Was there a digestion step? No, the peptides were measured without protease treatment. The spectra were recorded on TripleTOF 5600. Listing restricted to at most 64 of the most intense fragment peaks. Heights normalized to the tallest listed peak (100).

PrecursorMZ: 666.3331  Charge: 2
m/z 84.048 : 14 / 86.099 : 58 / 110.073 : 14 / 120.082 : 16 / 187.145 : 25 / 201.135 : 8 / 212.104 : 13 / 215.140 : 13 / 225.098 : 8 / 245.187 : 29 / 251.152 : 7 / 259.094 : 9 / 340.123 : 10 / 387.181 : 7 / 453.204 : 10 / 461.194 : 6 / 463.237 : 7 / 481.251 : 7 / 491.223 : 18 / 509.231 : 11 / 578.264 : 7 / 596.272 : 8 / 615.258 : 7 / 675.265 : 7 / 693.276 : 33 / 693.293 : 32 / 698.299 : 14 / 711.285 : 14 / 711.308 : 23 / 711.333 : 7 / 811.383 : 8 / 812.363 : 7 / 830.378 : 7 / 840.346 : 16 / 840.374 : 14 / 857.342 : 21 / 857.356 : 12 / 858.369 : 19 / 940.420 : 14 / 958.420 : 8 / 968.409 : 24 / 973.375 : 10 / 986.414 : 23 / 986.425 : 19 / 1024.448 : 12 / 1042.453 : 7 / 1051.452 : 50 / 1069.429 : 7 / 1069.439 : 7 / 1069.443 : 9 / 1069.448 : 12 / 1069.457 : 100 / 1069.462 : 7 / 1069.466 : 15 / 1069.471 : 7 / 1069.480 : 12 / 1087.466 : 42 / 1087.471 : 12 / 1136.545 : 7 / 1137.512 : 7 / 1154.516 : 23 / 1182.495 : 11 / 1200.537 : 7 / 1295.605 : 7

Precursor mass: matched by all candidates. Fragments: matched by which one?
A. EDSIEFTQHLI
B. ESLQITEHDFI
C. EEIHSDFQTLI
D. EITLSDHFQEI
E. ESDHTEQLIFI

C, namely EEIHSDFQTLI.

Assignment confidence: confident, 99%
Marked peaks:
y2 +LI: 245.19
b2 +EE: 259.09
b4 +IH: 509.23
b5 +S: 596.27
b6 +D: 711.29
b7 +F: 858.37
b8 +Q: 986.43
b9 +T: 1087.47
b10 +L: 1200.54
b4-H2O: 491.22
b5-H2O: 578.26
b6-H2O: 693.28
b7-H2O: 840.35
b8-H2O: 968.41
b9-H2O: 1069.46
internal TL-CO: 187.15
internal TL: 215.14
internal HS: 225.10
internal IH: 251.15
imm L/I: 86.10
imm H: 110.07
imm F: 120.08